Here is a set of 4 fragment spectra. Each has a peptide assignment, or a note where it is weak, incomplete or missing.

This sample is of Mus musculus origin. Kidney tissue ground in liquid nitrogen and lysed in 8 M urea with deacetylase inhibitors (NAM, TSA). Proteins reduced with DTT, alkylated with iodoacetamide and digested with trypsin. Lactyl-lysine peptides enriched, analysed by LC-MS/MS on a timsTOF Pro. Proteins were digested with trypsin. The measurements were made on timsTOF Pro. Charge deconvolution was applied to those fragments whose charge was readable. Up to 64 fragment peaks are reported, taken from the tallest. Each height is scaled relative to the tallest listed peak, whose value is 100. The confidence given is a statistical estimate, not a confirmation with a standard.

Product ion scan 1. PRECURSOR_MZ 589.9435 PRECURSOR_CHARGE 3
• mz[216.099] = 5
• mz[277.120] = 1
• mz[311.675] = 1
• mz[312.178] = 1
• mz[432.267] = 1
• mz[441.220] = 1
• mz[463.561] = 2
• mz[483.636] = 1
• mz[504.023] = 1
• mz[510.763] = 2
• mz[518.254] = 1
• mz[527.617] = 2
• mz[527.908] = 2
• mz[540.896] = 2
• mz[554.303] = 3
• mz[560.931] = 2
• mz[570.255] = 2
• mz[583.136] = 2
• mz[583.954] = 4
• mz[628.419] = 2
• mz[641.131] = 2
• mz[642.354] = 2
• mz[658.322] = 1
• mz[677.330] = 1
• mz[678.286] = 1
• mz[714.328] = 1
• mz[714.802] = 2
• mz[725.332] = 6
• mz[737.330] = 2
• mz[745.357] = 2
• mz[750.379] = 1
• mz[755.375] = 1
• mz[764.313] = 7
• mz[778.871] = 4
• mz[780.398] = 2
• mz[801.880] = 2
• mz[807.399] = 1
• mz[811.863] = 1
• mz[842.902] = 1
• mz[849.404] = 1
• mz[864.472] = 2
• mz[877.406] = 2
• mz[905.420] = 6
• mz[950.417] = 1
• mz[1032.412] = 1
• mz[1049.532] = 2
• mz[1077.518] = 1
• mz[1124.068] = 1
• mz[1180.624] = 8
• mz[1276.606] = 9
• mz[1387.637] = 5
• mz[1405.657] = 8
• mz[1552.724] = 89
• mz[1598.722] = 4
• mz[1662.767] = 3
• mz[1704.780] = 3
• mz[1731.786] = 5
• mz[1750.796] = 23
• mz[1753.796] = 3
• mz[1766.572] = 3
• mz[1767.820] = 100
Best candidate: SQFEAQK(lac)IC(cam)YEHR (confidence 0.90)
Peak labels: 216.10 is b2; 312.18 is y2; 441.22 is y3; 560.93 is y12^3; 764.31 is y5; 877.41 is y6; 1077.52 is y7; 1276.61 is y9; 1387.64 is y10-18; 1405.66 is y10; 1552.72 is y11; 1662.77 is y12-18; 1767.82 is precursor

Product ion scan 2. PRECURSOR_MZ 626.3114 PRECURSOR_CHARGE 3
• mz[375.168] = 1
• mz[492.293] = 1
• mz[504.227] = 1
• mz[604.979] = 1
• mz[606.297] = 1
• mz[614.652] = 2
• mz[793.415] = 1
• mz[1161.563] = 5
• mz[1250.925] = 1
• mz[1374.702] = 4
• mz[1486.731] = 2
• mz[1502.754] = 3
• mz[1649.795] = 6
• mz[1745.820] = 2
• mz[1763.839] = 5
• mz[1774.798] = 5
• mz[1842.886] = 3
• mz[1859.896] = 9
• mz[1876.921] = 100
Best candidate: LNM(ox)QK(hib)SMQNHAAVFR (confidence 0.35)
Peak labels: 375.17 is b3; 492.29 is y4; 604.98 is precursor-64^3; 1374.70 is y11; 1502.75 is y12; 1649.80 is y13; 1745.82 is y14-18; 1763.84 is y14; 1876.92 is precursor

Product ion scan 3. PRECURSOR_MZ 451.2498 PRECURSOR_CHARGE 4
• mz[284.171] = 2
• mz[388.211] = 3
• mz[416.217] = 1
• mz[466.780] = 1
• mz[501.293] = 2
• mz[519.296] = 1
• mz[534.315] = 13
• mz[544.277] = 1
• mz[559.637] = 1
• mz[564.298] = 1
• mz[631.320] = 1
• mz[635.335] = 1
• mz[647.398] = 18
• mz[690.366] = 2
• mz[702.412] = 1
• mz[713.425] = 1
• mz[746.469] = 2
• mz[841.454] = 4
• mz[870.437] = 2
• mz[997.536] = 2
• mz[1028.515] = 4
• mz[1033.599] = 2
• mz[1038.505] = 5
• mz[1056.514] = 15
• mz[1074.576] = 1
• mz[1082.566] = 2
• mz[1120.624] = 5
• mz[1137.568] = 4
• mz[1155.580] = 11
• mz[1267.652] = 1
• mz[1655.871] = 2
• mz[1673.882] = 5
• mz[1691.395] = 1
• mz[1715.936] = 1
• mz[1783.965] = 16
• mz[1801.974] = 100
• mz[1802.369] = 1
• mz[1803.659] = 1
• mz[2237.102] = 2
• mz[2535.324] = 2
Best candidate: HK(hib)DSKSTWVILHHK (confidence 0.45); else HKDSK(hib)STWVILHHK (confidence 0.40)
Peak labels under the best match: 284.17 is y2; 388.21 is int LHH; 466.78 is y7^2; 501.29 is int ILHH; 534.32 is y4; 647.40 is y5; 746.47 is y6; 870.44 is b7; 1028.52 is a8; 1033.60 is y8; 1038.51 is b8-18; 1056.51 is b8; 1120.62 is y9; 1137.57 is b9-18; 1155.58 is b9; 1655.87 is b13; 1801.97 is precursor

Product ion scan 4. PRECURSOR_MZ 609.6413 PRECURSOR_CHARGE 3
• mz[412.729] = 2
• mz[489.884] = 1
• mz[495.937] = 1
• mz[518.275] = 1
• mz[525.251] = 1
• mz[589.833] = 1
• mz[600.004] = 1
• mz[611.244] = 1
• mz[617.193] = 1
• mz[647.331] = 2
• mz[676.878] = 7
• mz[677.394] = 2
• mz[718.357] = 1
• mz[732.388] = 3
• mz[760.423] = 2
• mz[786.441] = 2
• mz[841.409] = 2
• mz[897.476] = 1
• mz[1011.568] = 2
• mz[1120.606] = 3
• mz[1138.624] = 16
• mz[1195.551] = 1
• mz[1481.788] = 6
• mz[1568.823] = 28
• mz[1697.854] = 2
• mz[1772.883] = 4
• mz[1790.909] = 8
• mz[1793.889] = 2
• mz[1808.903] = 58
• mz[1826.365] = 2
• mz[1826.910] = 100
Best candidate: EESEK(hib)QLHLAEAQTK (confidence 0.90)
Peak labels: 525.25 is b8-18^2; 647.33 is y6; 676.88 is y11^2; 732.39 is y12-18^2; 760.42 is y7; 897.48 is y8; 1120.61 is y10-18; 1138.62 is y10; 1481.79 is y12; 1568.82 is y13; 1697.85 is y14; 1826.91 is precursor